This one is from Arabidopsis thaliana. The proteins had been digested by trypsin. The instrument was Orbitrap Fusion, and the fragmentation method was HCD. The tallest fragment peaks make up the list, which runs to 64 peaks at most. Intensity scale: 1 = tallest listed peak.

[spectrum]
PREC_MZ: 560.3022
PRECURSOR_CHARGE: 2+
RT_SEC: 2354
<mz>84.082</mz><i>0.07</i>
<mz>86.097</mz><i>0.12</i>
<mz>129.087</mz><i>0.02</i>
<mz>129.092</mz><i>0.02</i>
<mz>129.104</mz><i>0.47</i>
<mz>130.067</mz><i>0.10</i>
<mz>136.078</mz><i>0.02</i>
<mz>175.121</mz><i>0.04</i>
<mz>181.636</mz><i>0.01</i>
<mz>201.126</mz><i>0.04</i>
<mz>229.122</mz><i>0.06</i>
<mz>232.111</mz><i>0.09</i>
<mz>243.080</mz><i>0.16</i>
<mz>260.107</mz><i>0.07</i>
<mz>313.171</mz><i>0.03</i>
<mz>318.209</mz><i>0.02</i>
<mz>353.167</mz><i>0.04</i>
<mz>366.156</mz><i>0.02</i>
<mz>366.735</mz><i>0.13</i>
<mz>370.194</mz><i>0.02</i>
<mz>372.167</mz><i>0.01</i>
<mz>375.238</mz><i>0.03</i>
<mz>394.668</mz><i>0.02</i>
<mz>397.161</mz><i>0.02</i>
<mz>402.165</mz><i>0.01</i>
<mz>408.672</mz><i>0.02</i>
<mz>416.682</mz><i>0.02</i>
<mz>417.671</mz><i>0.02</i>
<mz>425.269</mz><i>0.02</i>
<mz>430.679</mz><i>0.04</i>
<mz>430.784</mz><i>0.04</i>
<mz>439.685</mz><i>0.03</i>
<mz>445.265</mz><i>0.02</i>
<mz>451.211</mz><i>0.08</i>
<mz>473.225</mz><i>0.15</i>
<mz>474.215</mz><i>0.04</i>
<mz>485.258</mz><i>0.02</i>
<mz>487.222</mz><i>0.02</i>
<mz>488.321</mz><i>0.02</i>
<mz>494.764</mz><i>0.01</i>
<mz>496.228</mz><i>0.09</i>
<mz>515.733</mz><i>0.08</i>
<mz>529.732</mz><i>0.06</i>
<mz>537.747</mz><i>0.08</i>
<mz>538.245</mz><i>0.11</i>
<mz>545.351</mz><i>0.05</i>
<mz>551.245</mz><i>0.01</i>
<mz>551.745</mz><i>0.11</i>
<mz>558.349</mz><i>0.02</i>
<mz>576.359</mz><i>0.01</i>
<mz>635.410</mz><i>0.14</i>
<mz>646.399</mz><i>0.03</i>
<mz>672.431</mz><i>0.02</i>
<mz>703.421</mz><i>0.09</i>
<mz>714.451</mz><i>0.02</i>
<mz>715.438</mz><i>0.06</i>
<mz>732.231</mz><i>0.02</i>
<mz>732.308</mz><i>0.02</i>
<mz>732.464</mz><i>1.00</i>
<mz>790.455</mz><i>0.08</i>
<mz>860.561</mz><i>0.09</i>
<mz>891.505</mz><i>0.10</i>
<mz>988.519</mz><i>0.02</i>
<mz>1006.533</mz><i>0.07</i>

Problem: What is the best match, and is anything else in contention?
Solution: IDTSGTGIVTR, 99%

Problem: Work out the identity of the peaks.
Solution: immonium L/I 86.097; y1 175.121; a2 201.126; b2 229.122; y3 375.238; y4 488.321; y10-H2O++ 494.764; y5 545.351; y6 646.399; y7 703.421; y8 790.455; y9 891.505; y10-H2O 988.519; y10 1006.533

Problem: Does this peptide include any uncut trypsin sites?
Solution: Zero.

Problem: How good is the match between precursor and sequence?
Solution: Calc. m/z 560.3039, error -2.9 ppm.

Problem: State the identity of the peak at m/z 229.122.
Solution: The ion b2 accounts for m/z 229.122: the first 2 residues (ID), charge 1+.